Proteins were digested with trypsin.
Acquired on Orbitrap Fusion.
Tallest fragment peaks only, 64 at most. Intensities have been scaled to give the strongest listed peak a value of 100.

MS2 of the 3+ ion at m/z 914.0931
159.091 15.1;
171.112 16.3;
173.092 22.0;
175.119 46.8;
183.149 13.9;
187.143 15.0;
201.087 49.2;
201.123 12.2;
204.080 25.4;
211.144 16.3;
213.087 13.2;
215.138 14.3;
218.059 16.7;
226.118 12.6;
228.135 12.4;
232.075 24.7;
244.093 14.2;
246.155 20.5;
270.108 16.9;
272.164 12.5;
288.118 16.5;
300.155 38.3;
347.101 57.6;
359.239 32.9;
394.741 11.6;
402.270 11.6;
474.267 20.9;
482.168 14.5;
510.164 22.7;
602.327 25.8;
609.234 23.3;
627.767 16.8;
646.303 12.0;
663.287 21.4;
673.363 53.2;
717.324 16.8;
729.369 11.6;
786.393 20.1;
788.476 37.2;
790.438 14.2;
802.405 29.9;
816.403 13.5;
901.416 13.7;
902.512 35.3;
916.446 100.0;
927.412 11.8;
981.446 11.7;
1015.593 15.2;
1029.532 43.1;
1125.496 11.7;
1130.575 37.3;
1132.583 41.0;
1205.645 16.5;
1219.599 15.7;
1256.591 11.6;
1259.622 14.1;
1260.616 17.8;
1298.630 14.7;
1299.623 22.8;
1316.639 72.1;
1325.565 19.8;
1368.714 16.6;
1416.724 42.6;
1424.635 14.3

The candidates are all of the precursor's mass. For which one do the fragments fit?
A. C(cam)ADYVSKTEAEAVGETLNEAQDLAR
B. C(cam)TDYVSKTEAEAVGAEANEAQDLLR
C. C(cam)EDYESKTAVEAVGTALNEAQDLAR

Answer: A
For the b and y ions, the match counts are 21 for A, 2 for B and 9 for C.

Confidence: 99%
Fragment assignments: {"y8": 916.446, "y12": 1316.639, "b3": 347.101, "y6": 673.363, "y1": 175.119, "y9": 1029.532, "y10": 1130.575, "y3": 359.239, "y7": 802.405, "y5": 602.327, "a2": 204.080, "b2": 232.075, "b5": 609.234, "y12-NH3": 1299.623, "b4": 510.164, "b12^2+": 663.287, "y4": 474.267, "y2": 246.155, "b12": 1325.565, "y11 isotope": 1260.616, "internal GET-H2O": 270.108, "b11^2+": 627.767, "internal GET": 288.118, "internal AV": 171.112, "internal TL-CO": 187.143, "y12-H2O": 1298.630, "a4": 482.168, "internal TL": 215.138, "b13": 1424.635, "internal NE": 244.093, "y11": 1259.622, "internal LN": 228.135, "b10": 1125.496}
Likely also present: AEVIGNLTEGQTVDGVVK, charge 2, m/z 914.99; its peaks: b2 201.087, b3 300.155, y4 402.270, y11 1132.583, y14 1416.724